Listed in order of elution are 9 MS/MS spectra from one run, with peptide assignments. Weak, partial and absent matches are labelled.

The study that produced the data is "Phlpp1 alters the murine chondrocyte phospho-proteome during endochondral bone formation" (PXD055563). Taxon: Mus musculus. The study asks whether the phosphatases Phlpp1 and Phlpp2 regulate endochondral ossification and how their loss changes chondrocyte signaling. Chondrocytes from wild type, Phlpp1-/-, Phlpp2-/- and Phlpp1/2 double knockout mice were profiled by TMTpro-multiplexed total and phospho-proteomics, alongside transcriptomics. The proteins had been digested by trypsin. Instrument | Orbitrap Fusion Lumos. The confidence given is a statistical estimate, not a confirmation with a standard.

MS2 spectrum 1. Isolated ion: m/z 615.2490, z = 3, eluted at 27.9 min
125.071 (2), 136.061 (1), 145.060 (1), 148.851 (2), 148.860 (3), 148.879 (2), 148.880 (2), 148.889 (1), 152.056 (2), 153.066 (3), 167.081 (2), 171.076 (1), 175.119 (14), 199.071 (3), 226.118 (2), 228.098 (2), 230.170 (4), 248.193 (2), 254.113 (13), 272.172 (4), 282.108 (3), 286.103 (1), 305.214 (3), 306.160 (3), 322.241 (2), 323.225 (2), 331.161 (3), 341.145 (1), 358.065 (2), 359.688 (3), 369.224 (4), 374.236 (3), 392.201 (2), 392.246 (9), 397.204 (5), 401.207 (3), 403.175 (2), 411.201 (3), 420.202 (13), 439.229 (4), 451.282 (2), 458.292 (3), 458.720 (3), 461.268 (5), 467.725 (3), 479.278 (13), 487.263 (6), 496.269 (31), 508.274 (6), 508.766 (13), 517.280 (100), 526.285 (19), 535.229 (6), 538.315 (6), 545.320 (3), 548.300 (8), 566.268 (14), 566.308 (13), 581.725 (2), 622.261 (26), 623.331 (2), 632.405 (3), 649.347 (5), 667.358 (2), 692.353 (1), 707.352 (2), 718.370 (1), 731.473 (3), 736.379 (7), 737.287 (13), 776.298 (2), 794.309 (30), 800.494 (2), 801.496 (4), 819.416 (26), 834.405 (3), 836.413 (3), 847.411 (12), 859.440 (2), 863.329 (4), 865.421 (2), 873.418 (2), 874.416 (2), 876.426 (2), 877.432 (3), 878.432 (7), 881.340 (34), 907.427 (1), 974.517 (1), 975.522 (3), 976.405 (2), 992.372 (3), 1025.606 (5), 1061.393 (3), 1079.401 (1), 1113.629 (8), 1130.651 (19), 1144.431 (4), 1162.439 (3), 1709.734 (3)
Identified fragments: 175.119 = y1 +R | 306.160 = y2 +M | 420.202 = y3 +N | 535.229 = y4 +D | 622.261 = y5 +S | 737.287 = y6 +D | 794.309 = y7 +G | 881.340 = y8 +S | 392.246 = b1 +[+304.2071]-S | 479.278 = b2 +S | 566.308 = b3 +S | 667.358 = b4 +T | 403.175 = y3-NH3 | 776.298 = y7-H2O | 863.329 = y8-H2O | 992.372 = y9-H2O | 1079.401 = y10-H3PO4 | 461.268 = b2-H2O | 548.300 = b3-H2O | 649.347 = b4-H2O | 736.379 = b5-H3PO4 | 865.421 = b6-H3PO4 | 451.282 = a2 | 538.315 = a3 | 305.214 = tag ion
Candidate: [+304.2071]-SSSTS[+79.9663]ESGDSDNMR
Est. probability: 95%
Molecular formula: C60[13C]7H112N19[15N]2O35PS; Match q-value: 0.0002; Protein: Ankyrin repeat domain-containing protein 17 (Ankrd17, Q99NH0); Organism: Mus musculus

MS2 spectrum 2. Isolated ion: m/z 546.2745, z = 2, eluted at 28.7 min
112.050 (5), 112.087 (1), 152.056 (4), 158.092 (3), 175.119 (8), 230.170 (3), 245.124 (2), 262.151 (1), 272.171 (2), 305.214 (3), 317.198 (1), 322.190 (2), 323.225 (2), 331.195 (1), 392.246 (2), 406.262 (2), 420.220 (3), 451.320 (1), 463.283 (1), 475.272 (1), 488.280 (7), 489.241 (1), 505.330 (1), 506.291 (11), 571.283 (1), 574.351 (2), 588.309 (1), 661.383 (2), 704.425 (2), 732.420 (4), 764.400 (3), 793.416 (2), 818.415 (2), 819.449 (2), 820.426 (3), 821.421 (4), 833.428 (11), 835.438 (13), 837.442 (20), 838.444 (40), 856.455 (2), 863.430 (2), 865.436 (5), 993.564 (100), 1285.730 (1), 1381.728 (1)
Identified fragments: 175.119 = y1 +R | 262.151 = y2 +S | 420.220 = y4 +SA | 406.262 = b1 +[+304.2071]-T | 505.330 = b2 +V | 158.092 = y1-NH3 | 245.124 = y2-NH3 | 489.241 = y5-H3PO4 | 588.309 = y6-H3PO4 | 574.351 = b3-H3PO4 | 661.383 = b4-H3PO4 | 732.420 = b5-H3PO4 | 819.449 = b6-H3PO4 | 112.087 = immonium R-NH3 | 305.214 = tag ion
Candidate: [+304.2071]-TVS[+79.9663]SASR
Est. probability: 90%
Molecular formula: C35[13C]7H76N11[15N]2O18P; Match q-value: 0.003; Protein: Electrogenic sodium bicarbonate cotransporter 1 (Slc4a4, O88343); Organism: Mus musculus

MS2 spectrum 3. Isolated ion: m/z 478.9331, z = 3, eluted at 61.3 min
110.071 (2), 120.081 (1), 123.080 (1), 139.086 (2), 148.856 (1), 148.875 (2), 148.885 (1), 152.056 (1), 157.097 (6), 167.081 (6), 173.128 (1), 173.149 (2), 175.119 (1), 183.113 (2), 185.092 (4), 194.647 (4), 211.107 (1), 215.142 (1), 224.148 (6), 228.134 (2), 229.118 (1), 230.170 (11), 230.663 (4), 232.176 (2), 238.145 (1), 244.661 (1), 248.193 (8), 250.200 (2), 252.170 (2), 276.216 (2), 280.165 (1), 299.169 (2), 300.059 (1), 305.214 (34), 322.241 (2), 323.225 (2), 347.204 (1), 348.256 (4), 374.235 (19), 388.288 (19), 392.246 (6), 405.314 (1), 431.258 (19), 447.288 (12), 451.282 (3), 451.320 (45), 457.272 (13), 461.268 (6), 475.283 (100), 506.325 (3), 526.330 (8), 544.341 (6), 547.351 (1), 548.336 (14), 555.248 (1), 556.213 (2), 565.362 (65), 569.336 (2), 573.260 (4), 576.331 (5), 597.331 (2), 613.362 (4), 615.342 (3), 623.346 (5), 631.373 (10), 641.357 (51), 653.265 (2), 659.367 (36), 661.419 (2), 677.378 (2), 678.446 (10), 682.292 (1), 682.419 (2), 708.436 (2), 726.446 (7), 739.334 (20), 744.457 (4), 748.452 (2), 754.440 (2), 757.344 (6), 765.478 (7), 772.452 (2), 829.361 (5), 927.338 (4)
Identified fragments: 451.320 = y1 +K[+304.2071] | 565.362 = y2 +N | 678.446 = y3 +L | 765.478 = y4 +S | 392.246 = b1 +[+304.2071]-S | 573.260 = b2 +T[+79.9663] | 757.344 = b4 +PS | 547.351 = y2-H2O | 548.336 = y2-NH3 | 661.419 = y3-NH3 | 748.452 = y4-NH3 | 374.235 = y4-H2O^2 | 475.283 = b2-H3PO4 | 555.248 = b2-H2O | 659.367 = b4-H3PO4 | 739.334 = b4-H2O | 772.452 = b5-H3PO4 | 157.097 = int. PS-CO | 167.081 = int. PS-H2O | 185.092 = int. PS | 228.134 = int. LN | 305.214 = tag ion
Candidate: [+304.2071]-ST[+79.9663]PSLNK[+304.2071]
Est. probability: 90%
Other contenders: [+304.2071]-S[+79.9663]TPSLNK[+304.2071] (10%)
Localization is not certain.
Molecular formula: C47[13C]14H106N11[15N]4O21P; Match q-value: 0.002; Protein: Protein furry homolog (Fry, E9Q8I9); Organism: Mus musculus

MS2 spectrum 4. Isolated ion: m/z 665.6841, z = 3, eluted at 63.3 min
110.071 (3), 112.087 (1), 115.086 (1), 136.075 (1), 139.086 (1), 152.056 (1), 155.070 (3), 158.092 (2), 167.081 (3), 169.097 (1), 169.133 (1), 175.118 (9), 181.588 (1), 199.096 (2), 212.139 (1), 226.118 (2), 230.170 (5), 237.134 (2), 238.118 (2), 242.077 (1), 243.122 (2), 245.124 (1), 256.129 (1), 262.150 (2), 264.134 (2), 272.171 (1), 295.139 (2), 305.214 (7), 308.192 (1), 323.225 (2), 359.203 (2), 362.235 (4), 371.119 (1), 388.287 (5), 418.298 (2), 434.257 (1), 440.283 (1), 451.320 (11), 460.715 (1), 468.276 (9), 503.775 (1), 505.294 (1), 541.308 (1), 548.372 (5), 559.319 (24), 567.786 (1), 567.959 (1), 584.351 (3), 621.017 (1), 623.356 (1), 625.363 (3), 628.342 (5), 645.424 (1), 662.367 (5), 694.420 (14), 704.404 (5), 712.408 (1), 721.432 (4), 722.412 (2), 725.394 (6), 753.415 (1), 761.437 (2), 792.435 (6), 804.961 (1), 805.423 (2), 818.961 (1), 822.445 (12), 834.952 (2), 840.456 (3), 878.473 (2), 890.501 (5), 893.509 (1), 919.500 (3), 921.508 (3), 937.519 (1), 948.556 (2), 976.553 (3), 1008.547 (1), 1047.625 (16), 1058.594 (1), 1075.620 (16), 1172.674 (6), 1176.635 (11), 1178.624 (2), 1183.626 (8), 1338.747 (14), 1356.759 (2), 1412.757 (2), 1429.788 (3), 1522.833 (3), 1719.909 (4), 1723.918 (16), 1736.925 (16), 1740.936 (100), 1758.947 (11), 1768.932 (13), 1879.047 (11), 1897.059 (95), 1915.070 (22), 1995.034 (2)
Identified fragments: 175.118 = y1 +R | 262.150 = y2 +S | 559.319 = y5 +PSL | 460.715 = y8^2 +PPS[+79.9663] | 468.276 = b1 +[+304.2071]-Y | 721.432 = b3 +PR | 976.553 = b6 +PAS | 1075.620 = b7 +V | 1172.674 = b8 +P | 158.092 = y1-NH3 | 245.124 = y2-NH3 | 541.308 = y5-H2O | 628.342 = y6-H3PO4 | 725.394 = y7-H3PO4 | 822.445 = y8-H3PO4 | 921.508 = y9-H3PO4 | 1008.547 = y10-H3PO4 | 1176.635 = y12-H3PO4 | 1429.788 = y14-H3PO4 | 704.404 = b3-NH3 | 1058.594 = b7-NH3 | 1338.747 = b10-H3PO4 | 1522.833 = b12-H3PO4 | 440.283 = a1 | 948.556 = a6 | 1047.625 = a7 | 1995.034 = precursor | 238.118 = int. PAS-H2O | 256.129 = int. PAS | 112.087 = immonium R-NH3 | 136.075 = immonium Y | 305.214 = tag ion
Candidate: [+304.2071]-YPRPASVPPS[+79.9663]PSLSR
Est. probability: 98%
Molecular formula: C80[13C]7H141N22[15N]2O27P; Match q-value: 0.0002; Protein: Glycogen [starch] synthase, muscle (Gys1, Q9Z1E4); Organism: Mus musculus

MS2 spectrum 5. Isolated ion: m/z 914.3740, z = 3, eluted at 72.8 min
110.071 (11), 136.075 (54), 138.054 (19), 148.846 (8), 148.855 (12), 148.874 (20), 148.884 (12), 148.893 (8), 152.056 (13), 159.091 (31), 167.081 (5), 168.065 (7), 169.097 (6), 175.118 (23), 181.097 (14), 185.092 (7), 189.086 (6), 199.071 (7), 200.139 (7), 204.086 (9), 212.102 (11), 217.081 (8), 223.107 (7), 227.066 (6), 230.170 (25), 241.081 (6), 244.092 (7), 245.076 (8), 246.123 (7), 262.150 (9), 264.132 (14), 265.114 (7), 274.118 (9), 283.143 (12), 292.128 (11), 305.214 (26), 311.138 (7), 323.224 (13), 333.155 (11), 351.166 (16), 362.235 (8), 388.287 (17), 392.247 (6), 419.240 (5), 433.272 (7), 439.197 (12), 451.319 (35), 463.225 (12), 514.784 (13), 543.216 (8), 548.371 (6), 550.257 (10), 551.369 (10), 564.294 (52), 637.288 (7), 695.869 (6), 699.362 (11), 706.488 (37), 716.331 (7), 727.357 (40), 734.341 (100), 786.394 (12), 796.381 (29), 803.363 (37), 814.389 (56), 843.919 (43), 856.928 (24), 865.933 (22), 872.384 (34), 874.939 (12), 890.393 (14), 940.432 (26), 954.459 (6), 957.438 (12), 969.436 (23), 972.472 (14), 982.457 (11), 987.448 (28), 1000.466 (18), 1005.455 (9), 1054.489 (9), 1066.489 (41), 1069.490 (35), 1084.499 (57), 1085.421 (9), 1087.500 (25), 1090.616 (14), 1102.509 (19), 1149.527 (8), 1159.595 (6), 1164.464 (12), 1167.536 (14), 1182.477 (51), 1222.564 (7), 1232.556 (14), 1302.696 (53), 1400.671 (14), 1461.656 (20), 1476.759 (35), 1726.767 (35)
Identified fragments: 175.118 = y1 +R | 262.150 = y2 +S | 463.225 = y4 +SN | 550.257 = y5 +S | 637.288 = y6 +S | 734.341 = y7 +P | 1085.421 = y10 +PSS[+79.9663] | 543.216 = y10^2 | 1182.477 = y11 +P | 362.235 = b1 +[+304.2071]-G | 564.294 = b3 +SD | 727.357 = b4 +Y | 814.389 = b5 +S | 1000.466 = b6 +W | 1087.500 = b7 +S | 716.331 = y7-H2O | 803.363 = y8-H3PO4 | 890.393 = y9-H3PO4 | 987.448 = y10-H3PO4 | 1084.499 = y11-H3PO4 | 1164.464 = y11-H2O | 796.381 = b5-H2O | 982.457 = b6-H2O | 1069.490 = b7-H2O | 1232.556 = b8-H2O | 1461.656 = b10-H3PO4 | 699.362 = a4 | 786.394 = a5 | 972.472 = a6 | 167.081 = int. PS-H2O | 185.092 = int. PS | 246.123 = int. SW-CO | 264.132 = int. YQ-CO | 274.118 = int. SW | 292.128 = int. YQ | 136.075 = immonium Y | 159.091 = immonium W | 305.214 = tag ion
Candidate: [+304.2071]-GSDYSWSYQT[+79.9663]PPSS[+79.9663]PSSSNSR
Est. probability: 90%
Other contenders: [+304.2071]-GSDYSWS[+79.9663]YQTPPSS[+79.9663]PSSSNSR (5%)
Localization is not certain.
Molecular formula: C104[13C]7H164N28[15N]2O47P2; Protein: Protein MTSS 2 (Mtss2, Q6P9S0); Organism: Mus musculus

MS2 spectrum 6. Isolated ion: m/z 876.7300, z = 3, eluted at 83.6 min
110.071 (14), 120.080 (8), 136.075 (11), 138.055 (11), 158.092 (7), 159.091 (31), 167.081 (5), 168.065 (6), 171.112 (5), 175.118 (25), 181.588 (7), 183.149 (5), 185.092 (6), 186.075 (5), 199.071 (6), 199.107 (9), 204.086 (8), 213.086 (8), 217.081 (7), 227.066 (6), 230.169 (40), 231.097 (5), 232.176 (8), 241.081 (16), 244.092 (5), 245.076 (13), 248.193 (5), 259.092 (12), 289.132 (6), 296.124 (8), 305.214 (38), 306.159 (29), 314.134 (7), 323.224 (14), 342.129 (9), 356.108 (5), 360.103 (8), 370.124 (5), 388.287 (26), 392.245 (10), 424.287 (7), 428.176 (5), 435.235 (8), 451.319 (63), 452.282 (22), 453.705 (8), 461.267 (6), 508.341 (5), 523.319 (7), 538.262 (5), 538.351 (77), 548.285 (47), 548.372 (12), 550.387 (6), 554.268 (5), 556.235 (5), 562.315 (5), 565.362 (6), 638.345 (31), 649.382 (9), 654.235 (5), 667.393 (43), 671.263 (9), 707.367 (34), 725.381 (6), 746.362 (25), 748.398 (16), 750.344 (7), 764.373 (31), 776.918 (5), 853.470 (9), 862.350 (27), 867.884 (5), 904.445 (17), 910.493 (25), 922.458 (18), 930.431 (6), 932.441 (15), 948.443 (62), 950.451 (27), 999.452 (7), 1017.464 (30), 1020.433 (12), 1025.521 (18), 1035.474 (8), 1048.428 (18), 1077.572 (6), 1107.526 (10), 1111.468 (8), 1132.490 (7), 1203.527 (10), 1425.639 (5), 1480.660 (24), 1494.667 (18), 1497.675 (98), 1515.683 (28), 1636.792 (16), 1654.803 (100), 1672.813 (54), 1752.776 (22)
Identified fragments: 451.319 = y1 +K[+304.2071] | 538.351 = y2 +S | 667.393 = y3 +E | 853.470 = y4 +W | 910.493 = y5 +G | 1025.521 = y6 +D | 1035.474 = y15^2 | 392.245 = b1 +[+304.2071]-S | 862.350 = b5 | 1048.428 = b6 +W | 649.382 = y3-H2O | 461.267 = b2-H3PO4 | 562.315 = b3-H3PO4 | 764.373 = b5-H3PO4 | 950.451 = b6-H3PO4 | 1020.433 = a6 | 296.124 = int. PTD-H2O | 314.134 = int. PTD | 428.176 = int. PTDN | 556.235 = int. PTDNQ | 671.263 = int. PTDNQD | 159.091 = immonium W | 305.214 = tag ion
Candidate: [+304.2071]-SS[+79.9663]TSDWPTDNQDGWESK[+304.2071]
Est. probability: 45%
Other contenders: [+304.2071]-SSTS[+79.9663]DWPTDNQDGWESK[+304.2071] (35%); [+304.2071]-SST[+79.9663]SDWPTDNQDGWESK[+304.2071] (20%)
Localization is not certain.
Protein: Histone acetyltransferase KAT6A (Kat6a, Q8BZ21); Organism: Mus musculus

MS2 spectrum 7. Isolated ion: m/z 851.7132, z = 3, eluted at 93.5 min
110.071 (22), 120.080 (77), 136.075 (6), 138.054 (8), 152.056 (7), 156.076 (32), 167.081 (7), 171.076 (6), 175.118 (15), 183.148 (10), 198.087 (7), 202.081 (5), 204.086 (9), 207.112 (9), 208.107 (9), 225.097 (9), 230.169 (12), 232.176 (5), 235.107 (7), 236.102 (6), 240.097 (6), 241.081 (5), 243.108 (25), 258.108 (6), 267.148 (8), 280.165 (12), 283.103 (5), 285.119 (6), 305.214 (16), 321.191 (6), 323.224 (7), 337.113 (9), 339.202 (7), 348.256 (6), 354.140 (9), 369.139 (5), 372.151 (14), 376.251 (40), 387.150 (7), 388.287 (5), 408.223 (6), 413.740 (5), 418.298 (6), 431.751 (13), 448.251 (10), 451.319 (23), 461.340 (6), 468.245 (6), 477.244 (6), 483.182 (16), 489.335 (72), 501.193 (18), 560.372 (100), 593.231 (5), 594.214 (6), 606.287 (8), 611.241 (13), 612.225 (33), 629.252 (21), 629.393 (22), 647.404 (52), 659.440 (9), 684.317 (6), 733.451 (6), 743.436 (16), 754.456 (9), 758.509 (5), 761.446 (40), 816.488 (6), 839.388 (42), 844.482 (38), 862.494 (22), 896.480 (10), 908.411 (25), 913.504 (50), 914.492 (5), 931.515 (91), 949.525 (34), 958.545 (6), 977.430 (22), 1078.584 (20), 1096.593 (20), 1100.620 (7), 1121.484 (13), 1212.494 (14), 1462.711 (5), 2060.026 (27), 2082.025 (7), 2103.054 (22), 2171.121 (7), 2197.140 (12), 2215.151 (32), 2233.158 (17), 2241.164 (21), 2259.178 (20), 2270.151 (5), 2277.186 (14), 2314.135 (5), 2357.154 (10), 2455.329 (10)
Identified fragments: 156.076 = y1 +H | 243.108 = y2 +S | 372.151 = y3 +E | 501.193 = y4 +E | 629.252 = y5 +Q | 839.388 = y7 +PI | 612.225 = y10^2 +GC[+57.0215]S[+79.9663] | 376.251 = b1 +[+304.2071]-A | 489.335 = b2 +L | 560.372 = b3 +A | 647.404 = b4 +S | 761.446 = b5 +N | 862.494 = b6 +T | 949.525 = b7 +S | 1096.593 = b8 +F | 225.097 = y2-H2O | 354.140 = y3-H2O | 483.182 = y4-H2O | 611.241 = y5-H2O | 908.411 = y8-H3PO4 | 1212.494 = y11-H3PO4 | 629.393 = b4-H2O | 743.436 = b5-H2O | 844.482 = b6-H2O | 931.515 = b7-H2O | 1078.584 = b8-H2O | 348.256 = a1 | 461.340 = a2 | 733.451 = a5 | 202.081 = int. SN | 207.112 = int. SF-CO | 235.107 = int. SF | 240.097 = int. QE-H2O | 258.108 = int. QE | 339.202 = int. PIQ | 369.139 = int. QEE-H2O | 387.150 = int. QEE | 468.245 = int. PIQE | 684.317 = int. PIQEES | 110.071 = immonium H | 120.080 = immonium F | 305.214 = tag ion
Candidate: [+304.2071]-ALASNTSFFSGC[+57.0215]S[+79.9663]PIQEESH
Est. probability: 50%
Other contenders: [+304.2071]-ALASNTSFFS[+79.9663]GC[+57.0215]SPIQEESH (45%)
Localization is not certain.
Protein: Chromosome-associated kinesin KIF4 (Kif4, P33174); Organism: Mus musculus

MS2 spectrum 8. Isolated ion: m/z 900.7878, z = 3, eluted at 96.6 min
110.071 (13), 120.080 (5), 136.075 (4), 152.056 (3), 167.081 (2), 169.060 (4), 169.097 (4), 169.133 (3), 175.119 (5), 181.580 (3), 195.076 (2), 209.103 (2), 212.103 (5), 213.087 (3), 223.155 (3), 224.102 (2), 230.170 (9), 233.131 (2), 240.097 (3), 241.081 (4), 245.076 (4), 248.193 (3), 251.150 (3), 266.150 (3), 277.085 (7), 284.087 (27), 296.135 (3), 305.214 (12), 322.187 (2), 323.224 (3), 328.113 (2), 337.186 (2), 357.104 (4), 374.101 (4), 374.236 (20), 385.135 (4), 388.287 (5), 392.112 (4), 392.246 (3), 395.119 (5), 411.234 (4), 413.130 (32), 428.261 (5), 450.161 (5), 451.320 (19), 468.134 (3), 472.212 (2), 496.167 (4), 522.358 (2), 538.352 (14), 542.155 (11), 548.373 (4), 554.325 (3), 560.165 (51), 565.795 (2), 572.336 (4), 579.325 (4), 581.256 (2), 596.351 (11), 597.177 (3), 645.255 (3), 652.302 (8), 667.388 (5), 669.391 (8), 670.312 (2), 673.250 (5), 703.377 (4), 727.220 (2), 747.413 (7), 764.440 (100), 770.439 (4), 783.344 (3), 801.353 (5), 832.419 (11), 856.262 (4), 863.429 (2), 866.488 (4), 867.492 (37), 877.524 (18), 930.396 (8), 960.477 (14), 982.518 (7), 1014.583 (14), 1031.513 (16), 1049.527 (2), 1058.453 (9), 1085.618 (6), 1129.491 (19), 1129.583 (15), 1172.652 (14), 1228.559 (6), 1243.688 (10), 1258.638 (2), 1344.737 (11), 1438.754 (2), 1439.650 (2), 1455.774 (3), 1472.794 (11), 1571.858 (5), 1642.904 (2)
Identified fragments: 175.119 = y1 +R | 428.261 = y4 +PVG | 596.351 = y6 +PA | 667.388 = y7 +A | 764.440 = y8 +P | 877.524 = y9 +L | 1014.583 = y10 +H | 1085.618 = y11 +A | 1172.652 = y12 +S | 1243.688 = y13 +A | 1344.737 = y14 +T | 1472.794 = y15 +Q | 1571.858 = y16 +V | 1642.904 = y17 +A | 472.212 = b1 +[+304.2071]-S[+79.9663] | 670.312 = b3 +PT | 801.353 = b4 +M | 930.396 = b5 +E | 1058.453 = b6 +Q | 1129.491 = b7 +A | 1228.559 = b8 +V | 411.234 = y4-NH3 | 579.325 = y6-NH3 | 747.413 = y8-NH3 | 1455.774 = y15-NH3 | 572.336 = b3-H3PO4 | 652.302 = b3-H2O | 703.377 = b4-H3PO4 | 783.344 = b4-H2O | 832.419 = b5-H3PO4 | 960.477 = b6-H3PO4 | 1031.513 = b7-H3PO4 | 1258.638 = b9-H3PO4 | 1439.650 = b10-H2O | 863.429 = b14-H3PO4^2 | 169.097 = int. PA | 209.103 = int. AH | 223.155 = int. HL-CO | 251.150 = int. HL | 266.150 = int. PAP | 296.135 = int. SAH | 322.187 = int. AHL | 337.186 = int. PAPA | 110.071 = immonium H | 305.214 = tag ion
Candidate: [+304.2071]-S[+79.9663]PTMEQAVQTASAHLPAPAPVGR
Est. probability: 99%
Molecular formula: C107[13C]7H188N31[15N]2O38PS; Protein: Protein LSM14 homolog A (Lsm14a, Q8K2F8); Organism: Mus musculus

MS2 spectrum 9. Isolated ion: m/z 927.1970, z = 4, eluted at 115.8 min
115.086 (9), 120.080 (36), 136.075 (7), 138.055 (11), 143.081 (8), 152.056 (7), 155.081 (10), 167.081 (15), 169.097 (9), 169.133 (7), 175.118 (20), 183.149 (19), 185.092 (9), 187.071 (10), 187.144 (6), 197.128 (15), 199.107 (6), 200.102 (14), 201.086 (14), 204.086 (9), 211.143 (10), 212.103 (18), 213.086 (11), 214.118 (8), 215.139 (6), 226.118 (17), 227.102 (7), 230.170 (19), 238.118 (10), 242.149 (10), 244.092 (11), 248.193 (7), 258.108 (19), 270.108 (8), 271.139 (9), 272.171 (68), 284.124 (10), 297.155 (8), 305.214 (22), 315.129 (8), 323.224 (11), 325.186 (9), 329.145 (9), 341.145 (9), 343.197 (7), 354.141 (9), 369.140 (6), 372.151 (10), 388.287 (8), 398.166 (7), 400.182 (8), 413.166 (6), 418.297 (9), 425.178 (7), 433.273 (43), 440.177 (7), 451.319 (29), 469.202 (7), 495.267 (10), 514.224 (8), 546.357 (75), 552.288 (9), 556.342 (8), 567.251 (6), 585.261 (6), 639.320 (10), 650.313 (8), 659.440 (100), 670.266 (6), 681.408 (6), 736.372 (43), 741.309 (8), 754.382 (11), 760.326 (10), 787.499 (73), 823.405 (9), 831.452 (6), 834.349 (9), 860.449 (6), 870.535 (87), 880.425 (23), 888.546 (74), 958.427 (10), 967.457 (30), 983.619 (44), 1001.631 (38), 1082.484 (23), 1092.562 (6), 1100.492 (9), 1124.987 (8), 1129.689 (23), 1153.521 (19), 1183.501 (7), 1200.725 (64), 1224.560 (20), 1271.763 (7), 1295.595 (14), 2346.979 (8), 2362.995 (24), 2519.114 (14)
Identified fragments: 175.118 = y1 +R | 272.171 = y2 +P | 834.349 = y8 | 433.273 = b1 +[+304.2071]-Q | 546.357 = b2 +L | 659.440 = b3 +L | 787.499 = b4 +Q | 888.546 = b5 +T | 1001.631 = b6 +L | 1129.689 = b7 +Q | 1200.725 = b8 +A | 1271.763 = b9 +A | 495.267 = y5-H3PO4 | 552.288 = y6-H3PO4 | 639.320 = y7-H3PO4 | 736.372 = y8-H3PO4 | 823.405 = y9-H3PO4 | 880.425 = y10-H3PO4 | 967.457 = y11-H3PO4 | 1082.484 = y12-H3PO4 | 1153.521 = y13-H3PO4 | 1224.560 = y14-H3PO4 | 1295.595 = y15-H3PO4 | 870.535 = b5-H2O | 983.619 = b6-H2O | 115.086 = int. AA-CO | 143.081 = int. AA | 155.081 = int. GP | 167.081 = int. SP-H2O | 185.092 = int. SP | 187.071 = int. EG | 187.144 = int. TL-CO | 197.128 = int. TL-H2O | 200.102 = int. QA | 201.086 = int. AE | 212.103 = int. GPG | 214.118 = int. AAA | 215.139 = int. TL | 242.149 = int. LQ | 244.092 = int. AGD | 258.108 = int. AEG | 271.139 = int. QAA | 315.129 = int. AGDA | 325.186 = int. LQT-H2O | 329.145 = int. AAEG | 343.197 = int. LQT | 400.182 = int. QAAE | 305.214 = tag ion
Candidate: [+304.2071]-QLLQTLQAAEGEAAAAGAGDAAAAADSGSPSGPGS[+79.9663]PR
Est. probability: 98%
Molecular formula: C144[13C]7H247N44[15N]2O60P; Protein: Homeobox protein SIX5 (Six5, P70178); Organism: Mus musculus